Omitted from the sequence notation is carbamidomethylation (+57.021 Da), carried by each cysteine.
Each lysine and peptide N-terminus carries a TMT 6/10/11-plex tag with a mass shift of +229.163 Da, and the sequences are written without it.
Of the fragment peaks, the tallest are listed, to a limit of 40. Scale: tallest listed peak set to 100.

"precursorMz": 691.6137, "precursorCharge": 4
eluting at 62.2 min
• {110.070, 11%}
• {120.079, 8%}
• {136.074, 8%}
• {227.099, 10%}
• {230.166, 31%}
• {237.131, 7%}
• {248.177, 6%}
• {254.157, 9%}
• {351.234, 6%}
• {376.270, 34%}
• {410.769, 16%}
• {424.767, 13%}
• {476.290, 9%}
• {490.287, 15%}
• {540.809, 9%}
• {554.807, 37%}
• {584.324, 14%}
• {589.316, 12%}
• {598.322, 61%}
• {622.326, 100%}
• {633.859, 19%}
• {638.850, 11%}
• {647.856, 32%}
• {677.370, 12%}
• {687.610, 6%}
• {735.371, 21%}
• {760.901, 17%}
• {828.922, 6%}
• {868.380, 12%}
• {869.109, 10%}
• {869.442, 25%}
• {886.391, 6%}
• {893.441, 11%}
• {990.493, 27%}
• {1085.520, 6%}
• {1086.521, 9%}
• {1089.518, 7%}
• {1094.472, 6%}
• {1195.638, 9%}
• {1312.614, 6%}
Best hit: KNFMESVPEPRPSEWDK
Estimated confidence: high, 99%
PTMs: only the fixed ones; Formula: C116[13C]12H198N27[15N]3O35S; Precursor error: -14.9 ppm; Share of listed intensity explained: 70%; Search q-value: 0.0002; Species: Mus musculus; Measured neutral mass: 2762.426 Da; Order not fixed by the main ion series: K1-N2, P8-E9, P10-R11, S13-E14, W15-D16
Marked peaks:
• {110.070, 11%} "?"
• {120.079, 8%} "immonium F"
• {136.074, 8%} "?"
• {227.099, 10%} "PE internal"
• {230.166, 31%} "cleaved tag"
• {237.131, 7%} "?"
• {248.177, 6%} "?"
• {254.157, 9%} "PR internal"
• {351.234, 6%} "b2++"
• {376.270, 34%} "y1+"
• {410.769, 16%} "?"
• {424.767, 13%} "b3++"
• {476.290, 9%} "?"
• {490.287, 15%} "b4++"
• {540.809, 9%} "?"
• {554.807, 37%} "b5++"
• {584.324, 14%} "?"
• {589.316, 12%} "b6-H2O++"
• {598.322, 61%} "b6++"
• {622.326, 100%} "y8++"
• {633.859, 19%} "?"
• {638.850, 11%} "b7-H2O++"
• {647.856, 32%} "b7++"
• {677.370, 12%} "y3+"
• {687.610, 6%} "?"
• {735.371, 21%} "y10++"
• {760.901, 17%} "b9++"
• {828.922, 6%} "?"
• {868.380, 12%} "?"
• {869.109, 10%} "?"
• {869.442, 25%} "?"
• {886.391, 6%} "?"
• {893.441, 11%} "y5+"
• {990.493, 27%} "y6+"
• {1085.520, 6%} "?"
• {1086.521, 9%} "?"
• {1089.518, 7%} "?"
• {1094.472, 6%} "?"
• {1195.638, 9%} "b6+"
• {1312.614, 6%} "?"

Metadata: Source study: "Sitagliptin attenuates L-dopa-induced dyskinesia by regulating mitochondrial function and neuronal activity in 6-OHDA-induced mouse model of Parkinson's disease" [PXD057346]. The sample comes from Mus musculus. The sample: run type: fraction series; material: striatum; mixed conditions: vehicle + L-dopa and sitagliptin + L-dopa; fraction: fraction 07. Proteins were cut into peptides with trypsin. The peptide ions were fragmented by HCD; the mass spectrometer was Orbitrap Exploris 240.